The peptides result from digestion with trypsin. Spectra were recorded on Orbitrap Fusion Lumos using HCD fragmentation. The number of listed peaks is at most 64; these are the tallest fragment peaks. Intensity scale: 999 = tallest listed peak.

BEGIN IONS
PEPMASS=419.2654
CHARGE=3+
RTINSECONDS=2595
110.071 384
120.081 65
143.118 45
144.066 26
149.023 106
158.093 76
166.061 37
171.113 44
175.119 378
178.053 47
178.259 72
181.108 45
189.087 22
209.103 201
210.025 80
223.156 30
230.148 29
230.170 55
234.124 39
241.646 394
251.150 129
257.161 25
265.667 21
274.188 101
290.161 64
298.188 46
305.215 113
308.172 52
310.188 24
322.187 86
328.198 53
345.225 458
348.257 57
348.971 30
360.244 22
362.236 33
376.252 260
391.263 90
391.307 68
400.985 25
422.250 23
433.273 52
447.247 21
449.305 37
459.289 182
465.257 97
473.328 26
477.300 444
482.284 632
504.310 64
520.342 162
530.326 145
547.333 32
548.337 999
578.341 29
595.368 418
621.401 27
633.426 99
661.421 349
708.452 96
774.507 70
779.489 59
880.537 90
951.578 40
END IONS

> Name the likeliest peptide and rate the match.
* [+304.2071]-ATAILHAVR [0.99]

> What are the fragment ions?
* 110.071 = immonium H
* 143.118 = int AV-CO
* 158.093 = y1-NH3
* 171.113 = int AV
* 175.119 = y1
* 181.108 = int HA-CO
* 209.103 = int HA
* 223.156 = int LH-CO
* 241.646 = y4++
* 251.150 = int LH
* 257.161 = y2-NH3
* 274.188 = y2
* 298.188 = y5++
* 305.215 = whole tag
* 308.172 = int HAV
* 322.187 = int LHA
* 328.198 = y3-NH3
* 345.225 = y3
* 348.257 = a1
* 376.252 = b1
* 449.305 = a2
* 459.289 = b2-H2O
* 465.257 = y4-NH3
* 477.300 = b2
* 482.284 = y4
* 520.342 = a3
* 530.326 = b3-H2O
* 548.337 = b3
* 578.341 = y5-NH3
* 595.368 = y5
* 633.426 = a4
* 661.421 = b4
* 708.452 = y6
* 774.507 = b5
* 779.489 = y7
* 880.537 = y8

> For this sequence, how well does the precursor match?
m/z calculated: 419.2650. Resulting error: +0.9 ppm.

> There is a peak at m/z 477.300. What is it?
The ion at m/z 477.300 is b2, corresponding to the first 2 residues (AT), charge 1+.